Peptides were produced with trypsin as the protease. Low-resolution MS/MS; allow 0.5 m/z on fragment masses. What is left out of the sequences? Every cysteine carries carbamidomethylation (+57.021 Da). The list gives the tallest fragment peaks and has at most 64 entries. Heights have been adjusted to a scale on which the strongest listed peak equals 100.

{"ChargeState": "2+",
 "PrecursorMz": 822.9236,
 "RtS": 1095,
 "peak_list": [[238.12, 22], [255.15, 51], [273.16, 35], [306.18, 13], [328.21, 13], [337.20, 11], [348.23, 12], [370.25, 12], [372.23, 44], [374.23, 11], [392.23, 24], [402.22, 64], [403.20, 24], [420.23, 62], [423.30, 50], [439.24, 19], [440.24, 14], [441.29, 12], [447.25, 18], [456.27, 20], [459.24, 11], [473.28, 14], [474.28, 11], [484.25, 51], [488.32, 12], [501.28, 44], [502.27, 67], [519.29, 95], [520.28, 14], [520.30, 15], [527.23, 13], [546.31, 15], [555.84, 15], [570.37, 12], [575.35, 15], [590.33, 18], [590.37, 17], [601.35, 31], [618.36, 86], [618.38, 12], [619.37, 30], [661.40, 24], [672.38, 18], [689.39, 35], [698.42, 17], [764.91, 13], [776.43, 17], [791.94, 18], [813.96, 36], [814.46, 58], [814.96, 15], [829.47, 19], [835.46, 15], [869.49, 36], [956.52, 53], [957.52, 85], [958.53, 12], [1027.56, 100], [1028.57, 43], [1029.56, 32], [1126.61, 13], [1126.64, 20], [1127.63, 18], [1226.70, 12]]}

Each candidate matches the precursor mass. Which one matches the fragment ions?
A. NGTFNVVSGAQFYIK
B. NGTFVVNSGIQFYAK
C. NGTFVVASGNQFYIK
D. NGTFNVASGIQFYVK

C

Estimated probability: 0.99
Assignments: y3 at 423.30; y4 at 570.37; y5 at 698.42; y7 at 869.49; y8 at 956.52; y9 at 1027.56; y10 at 1126.64; b3 at 273.16; b4 at 420.23; b5 at 519.29; b6 at 618.36; b7 at 689.39; b8 at 776.43; b3-18 at 255.15; b4-18 at 402.22; b5-18 at 501.28; b5-17 at 502.27; b6-17 at 601.35; b7-17 at 672.38; a4 at 392.23; a6 at 590.33; a7 at 661.40; precursor-18^2+ at 813.96; b5 iso1 at 520.28; y9 iso1 at 1028.57; y10 iso1 at 1127.63